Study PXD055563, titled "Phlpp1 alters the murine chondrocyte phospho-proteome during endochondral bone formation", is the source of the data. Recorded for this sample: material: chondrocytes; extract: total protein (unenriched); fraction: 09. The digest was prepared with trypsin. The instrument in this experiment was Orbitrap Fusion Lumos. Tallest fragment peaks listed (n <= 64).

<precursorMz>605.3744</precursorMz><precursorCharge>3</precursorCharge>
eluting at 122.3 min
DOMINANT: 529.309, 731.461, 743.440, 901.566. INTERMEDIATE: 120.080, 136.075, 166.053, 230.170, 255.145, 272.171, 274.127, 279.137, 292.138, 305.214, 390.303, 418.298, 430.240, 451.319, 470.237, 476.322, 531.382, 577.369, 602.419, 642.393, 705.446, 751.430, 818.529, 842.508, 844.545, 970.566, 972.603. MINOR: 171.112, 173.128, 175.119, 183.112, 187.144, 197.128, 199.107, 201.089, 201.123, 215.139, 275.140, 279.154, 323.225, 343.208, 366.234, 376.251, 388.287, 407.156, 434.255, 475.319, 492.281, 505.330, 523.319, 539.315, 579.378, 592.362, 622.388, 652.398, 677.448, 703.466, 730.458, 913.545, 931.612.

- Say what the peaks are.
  {"171.112": "IG internal", "173.128": "VT-CO internal", "175.119": "y1", "183.112": "VT-H2O internal", "187.144": "TL-CO internal", "197.128": "TL-H2O internal", "201.123": "VT internal", "215.139": "TL internal", "255.145": "y2-NH3", "272.171": "y2", "305.214": "tag ion", "343.208": "y3", "390.303": "a1", "418.298": "b1", "430.240": "y4", "529.309": "y5", "531.382": "b2", "602.419": "b3", "642.393": "y6", "703.466": "a4", "731.461": "b4", "743.440": "y7", "842.508": "y8", "844.545": "b5", "901.566": "b6", "913.545": "y9", "970.566": "y10", "972.603": "b7"}

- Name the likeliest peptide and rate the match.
  (+304.21)-LLAEIGAVTLVSAPR [very high]

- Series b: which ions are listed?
  b1, b2, b3, b4, b5, b6 and b7.